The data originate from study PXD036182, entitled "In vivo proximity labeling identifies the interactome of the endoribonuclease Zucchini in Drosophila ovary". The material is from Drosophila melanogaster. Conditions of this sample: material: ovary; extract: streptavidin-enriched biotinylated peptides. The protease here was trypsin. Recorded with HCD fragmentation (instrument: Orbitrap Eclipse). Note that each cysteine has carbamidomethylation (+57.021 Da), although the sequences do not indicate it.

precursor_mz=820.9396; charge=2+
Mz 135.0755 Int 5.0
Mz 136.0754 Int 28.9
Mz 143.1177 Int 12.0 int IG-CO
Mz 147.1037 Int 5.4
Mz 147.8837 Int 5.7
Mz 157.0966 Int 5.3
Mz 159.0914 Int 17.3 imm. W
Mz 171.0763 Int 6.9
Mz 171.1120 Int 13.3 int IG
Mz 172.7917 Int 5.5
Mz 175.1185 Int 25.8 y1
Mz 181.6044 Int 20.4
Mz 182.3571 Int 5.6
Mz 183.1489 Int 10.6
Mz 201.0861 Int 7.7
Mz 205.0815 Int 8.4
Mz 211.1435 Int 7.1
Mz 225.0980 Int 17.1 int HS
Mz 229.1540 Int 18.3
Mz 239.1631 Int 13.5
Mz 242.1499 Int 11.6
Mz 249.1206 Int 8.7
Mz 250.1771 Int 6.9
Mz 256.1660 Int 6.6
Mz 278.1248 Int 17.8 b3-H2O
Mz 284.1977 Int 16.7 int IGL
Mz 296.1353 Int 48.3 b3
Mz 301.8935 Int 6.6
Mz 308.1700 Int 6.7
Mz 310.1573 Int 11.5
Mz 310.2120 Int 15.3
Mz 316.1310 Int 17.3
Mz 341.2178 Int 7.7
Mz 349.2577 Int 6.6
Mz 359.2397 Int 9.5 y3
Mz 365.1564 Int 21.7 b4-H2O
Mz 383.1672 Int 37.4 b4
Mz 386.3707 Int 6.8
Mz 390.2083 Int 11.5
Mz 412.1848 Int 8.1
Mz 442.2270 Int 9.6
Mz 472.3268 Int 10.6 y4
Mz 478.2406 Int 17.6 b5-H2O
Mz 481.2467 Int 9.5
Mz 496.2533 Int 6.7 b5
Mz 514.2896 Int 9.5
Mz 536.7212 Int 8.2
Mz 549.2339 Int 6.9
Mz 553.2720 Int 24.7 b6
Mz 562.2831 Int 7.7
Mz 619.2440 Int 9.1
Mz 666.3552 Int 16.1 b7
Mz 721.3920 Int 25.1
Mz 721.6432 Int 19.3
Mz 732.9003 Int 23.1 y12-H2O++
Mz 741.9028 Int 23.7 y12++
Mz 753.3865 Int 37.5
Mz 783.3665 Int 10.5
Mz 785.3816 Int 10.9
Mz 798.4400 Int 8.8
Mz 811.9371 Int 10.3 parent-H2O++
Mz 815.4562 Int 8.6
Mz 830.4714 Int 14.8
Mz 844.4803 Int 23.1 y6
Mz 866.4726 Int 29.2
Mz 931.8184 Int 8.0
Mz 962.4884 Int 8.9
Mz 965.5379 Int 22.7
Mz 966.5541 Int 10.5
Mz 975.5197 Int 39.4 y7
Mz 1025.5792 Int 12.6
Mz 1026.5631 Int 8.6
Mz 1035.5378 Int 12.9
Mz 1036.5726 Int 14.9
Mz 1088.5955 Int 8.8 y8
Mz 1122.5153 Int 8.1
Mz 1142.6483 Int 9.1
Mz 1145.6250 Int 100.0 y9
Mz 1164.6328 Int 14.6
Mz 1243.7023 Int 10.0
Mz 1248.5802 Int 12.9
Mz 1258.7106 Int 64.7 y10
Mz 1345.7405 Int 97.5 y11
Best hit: SAHSIGLMWWLLAR (confidence 99%)
Modified residues: none | Elemental formula: C77H117N21O17S | Calculated mass: 1639.8657 Da | Matched intensity: 51% | Measured neutral mass: 1639.865 Da